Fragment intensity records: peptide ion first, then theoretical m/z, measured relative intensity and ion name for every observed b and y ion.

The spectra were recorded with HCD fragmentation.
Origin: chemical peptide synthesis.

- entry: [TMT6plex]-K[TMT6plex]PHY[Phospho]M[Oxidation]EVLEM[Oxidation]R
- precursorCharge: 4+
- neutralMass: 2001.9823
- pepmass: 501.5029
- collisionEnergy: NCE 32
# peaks
175.119 → 10 "y1"
274.518 → 5 "b3(3+)"
282.644 → 8 "y4(2+)"
294.218 → 10 "b1(2+)"
322.154 → 18 "y2"
332.178 → 3 "y5(2+)"
342.744 → 2 "b2(2+)"
355.528 → 43 "b4(3+)"
404.540 → 48 "b5(3+)"
411.274 → 78 "b3(2+)"
447.554 → 100 "b6(3+)"
451.197 → 35 "y3"
480.577 → 28 "b7(3+)"
518.271 → 3 "b8(3+)"
532.788 → 24 "b4(2+)"
561.286 → 4 "b9(3+)"
564.281 → 65 "y4"
587.428 → 4 "b1"
606.306 → 8 "b5(2+)"
663.349 → 12 "y5"
670.827 → 47 "b6(2+)"
720.362 → 19 "b7(2+)"
776.904 → 3 "b8(2+)"
792.392 → 8 "y6"

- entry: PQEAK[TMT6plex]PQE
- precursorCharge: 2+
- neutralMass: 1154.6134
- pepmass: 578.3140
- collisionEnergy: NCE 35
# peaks
226.119 → 100 "b2"
355.161 → 44 "b3"
373.172 → 2 "y3"
426.198 → 4 "b4"
529.788 → 2 "y7(2+)"
801.467 → 21 "y5"
930.509 → 27 "y6"
1058.568 → 9 "y7"

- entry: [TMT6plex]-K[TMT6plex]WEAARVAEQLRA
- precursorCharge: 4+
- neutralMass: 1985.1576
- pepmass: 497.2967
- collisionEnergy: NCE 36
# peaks
246.156 → 6 "y2"
294.218 → 29 "b1(2+)"
359.240 → 13 "y3"
387.257 → 7 "b2(2+)"
400.913 → 40 "b6(3+)"
451.779 → 52 "b3(2+)"
457.615 → 10 "b8(3+)"
471.778 → 6 "y8(2+)"
487.299 → 100 "y4"
500.629 → 62 "b9(3+)"
507.296 → 15 "y9(2+)"
522.816 → 37 "b5(2+)"
542.815 → 42 "y10(2+)"
543.316 → 92 "b10(3+)"
581.010 → 44 "b11(3+)"
607.336 → 16 "y11(2+)"
616.341 → 42 "y5"
687.378 → 47 "y6"
700.376 → 37 "y12(2+)"
786.447 → 29 "y7"
814.470 → 12 "b10(2+)"

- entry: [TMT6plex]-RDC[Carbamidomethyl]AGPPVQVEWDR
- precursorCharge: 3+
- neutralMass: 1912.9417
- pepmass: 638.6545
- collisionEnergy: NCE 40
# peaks
175.119 → 73 "y1"
193.639 → 4 "b1(2+)"
251.153 → 22 "b2(2+)"
290.146 → 7 "y2"
331.168 → 12 "b3(2+)"
366.687 → 7 "b4(2+)"
386.271 → 3 "b1"
395.197 → 58 "b5(2+)"
443.724 → 100 "b6(2+)"
476.225 → 27 "y3"
492.250 → 38 "b7(2+)"
501.298 → 10 "b2"
514.762 → 2 "y8(2+)"
541.784 → 19 "b8(2+)"
563.288 → 6 "y9(2+)"
605.268 → 19 "y4"
605.814 → 34 "b9(2+)"
655.348 → 5 "b10(2+)"
661.329 → 4 "b3"
704.336 → 28 "y5"
719.869 → 7 "b11(2+)"
732.366 → 6 "b4"
789.388 → 44 "b5"
832.395 → 29 "y6"
870.422 → 6 "b13(2+)"
886.440 → 2 "b6"
931.463 → 19 "y7"
1028.516 → 56 "y8"
1082.561 → 6 "b8"
1125.569 → 10 "y9"
1182.590 → 7 "y10"
1210.620 → 3 "b9"
1253.627 → 3 "y11"
1413.658 → 2 "y12"

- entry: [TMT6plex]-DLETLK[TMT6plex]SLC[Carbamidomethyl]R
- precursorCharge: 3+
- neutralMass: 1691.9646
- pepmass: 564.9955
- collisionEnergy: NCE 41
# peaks
175.119 → 100 "y1"
335.150 → 14 "y2"
345.197 → 82 "b1"
446.765 → 6 "y5(2+)"
448.234 → 9 "y3"
458.281 → 41 "b2"
503.307 → 8 "y6(2+)"
535.266 → 27 "y4"
553.831 → 22 "y7(2+)"
579.860 → 51 "b6(2+)"
587.324 → 68 "b3"
618.353 → 13 "y8(2+)"
623.376 → 47 "b7(2+)"
674.895 → 47 "y9(2+)"
679.918 → 13 "b8(2+)"
688.371 → 51 "b4"
801.456 → 26 "b5"
892.524 → 8 "y5"
1005.608 → 6 "y6"
1106.655 → 6 "y7"
1235.698 → 5 "y8"

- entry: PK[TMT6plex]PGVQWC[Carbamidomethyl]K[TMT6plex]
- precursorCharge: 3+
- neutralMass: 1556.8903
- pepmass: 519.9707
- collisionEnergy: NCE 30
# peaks
268.657 → 9 "y2(2+)"
305.200 → 29 "b4(2+)"
354.734 → 27 "b5(2+)"
361.696 → 9 "y3(2+)"
376.276 → 88 "y1"
418.763 → 40 "b6(2+)"
425.726 → 3 "y4(2+)"
455.318 → 93 "b2"
475.260 → 9 "y5(2+)"
511.803 → 20 "b7(2+)"
536.306 → 97 "y2"
552.297 → 93 "y7(2+)"
609.392 → 11 "b4"
708.461 → 23 "b5"
722.386 → 100 "y3"
730.926 → 10 "y8(2+)"
836.519 → 14 "b6"
850.444 → 40 "y4"
1006.534 → 6 "y6"

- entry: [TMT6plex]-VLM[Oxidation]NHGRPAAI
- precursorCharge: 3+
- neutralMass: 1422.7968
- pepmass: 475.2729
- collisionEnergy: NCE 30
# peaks
132.102 → 33 "y1"
203.139 → 12 "y2"
329.239 → 16 "b1"
361.209 → 38 "y7(2+)"
371.229 → 8 "y4"
418.230 → 5 "y8(2+)"
420.734 → 11 "b5(2+)"
442.323 → 33 "b2"
527.295 → 7 "b7(2+)"
548.290 → 2 "y10(2+)"
584.352 → 100 "y6"
589.358 → 15 "b3"
611.340 → 10 "b9(2+)"
646.858 → 19 "b10(2+)"
703.401 → 14 "b4"
721.410 → 17 "y7"
835.453 → 5 "y8"

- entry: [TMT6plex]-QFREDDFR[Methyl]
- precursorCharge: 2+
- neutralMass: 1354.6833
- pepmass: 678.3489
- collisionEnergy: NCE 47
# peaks
189.135 → 53 "y1"
336.203 → 100 "y2"
358.229 → 33 "b1"
451.230 → 8 "y3"
453.238 → 4 "b5(2+)"
505.297 → 10 "b2"
510.751 → 4 "b6(2+)"
566.257 → 2 "y4"
661.398 → 2 "b3"
790.441 → 2 "b4"
905.468 → 6 "b5"
1020.495 → 5 "b6"

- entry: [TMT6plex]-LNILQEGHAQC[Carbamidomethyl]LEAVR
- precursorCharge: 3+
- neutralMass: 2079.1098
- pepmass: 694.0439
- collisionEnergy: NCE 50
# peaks
175.119 → 28 "y1"
274.187 → 3 "y2"
343.254 → 35 "b1"
345.224 → 11 "y3"
457.297 → 100 "b2"
474.267 → 3 "y4"
567.827 → 1 "b8(2+)"
570.381 → 41 "b3"
587.351 → 3 "y5"
683.465 → 16 "b4"
747.382 → 3 "y6"
811.524 → 6 "b5"
875.440 → 2 "y7"
940.567 → 3 "b6"
946.477 → 4 "y8"
997.588 → 3 "b7"

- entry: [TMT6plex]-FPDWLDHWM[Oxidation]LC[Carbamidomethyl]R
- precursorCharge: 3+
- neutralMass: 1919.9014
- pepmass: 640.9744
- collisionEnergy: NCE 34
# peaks
175.119 → 14 "y1"
335.150 → 9 "y2"
377.239 → 33 "b1"
391.178 → 3 "y5(2+)"
448.234 → 13 "y3"
459.707 → 36 "y6(2+)"
517.221 → 13 "y7(2+)"
570.787 → 43 "b7(2+)"
573.763 → 4 "y8(2+)"
589.318 → 100 "b3"
595.269 → 21 "y4"
663.827 → 15 "b8(2+)"
666.802 → 26 "y9(2+)"
737.345 → 11 "b9(2+)"
772.842 → 10 "y11(2+)"
775.398 → 38 "b4"
781.348 → 32 "y5"
793.887 → 4 "b10(2+)"
873.902 → 2 "b11(2+)"
888.482 → 10 "b5"
918.407 → 9 "y6"
1003.509 → 51 "b6"
1033.434 → 10 "y7"
1140.568 → 3 "b7"
1146.518 → 1 "y8"

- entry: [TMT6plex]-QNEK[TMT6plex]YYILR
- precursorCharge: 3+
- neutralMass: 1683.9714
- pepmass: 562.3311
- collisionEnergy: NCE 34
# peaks
175.119 → 100 "y1"
288.203 → 14 "y2"
358.229 → 19 "b1"
401.287 → 8 "y3"
472.272 → 13 "b2"
479.790 → 57 "b4(2+)"
542.839 → 10 "y6(2+)"
561.321 → 67 "b5(2+)"
564.350 → 9 "y4"
601.314 → 15 "b3"
607.361 → 7 "y7(2+)"
642.853 → 82 "b6(2+)"
664.382 → 18 "y8(2+)"
699.395 → 29 "b7(2+)"
727.414 → 12 "y5"
755.937 → 24 "b8(2+)"
1327.757 → 6 "y8"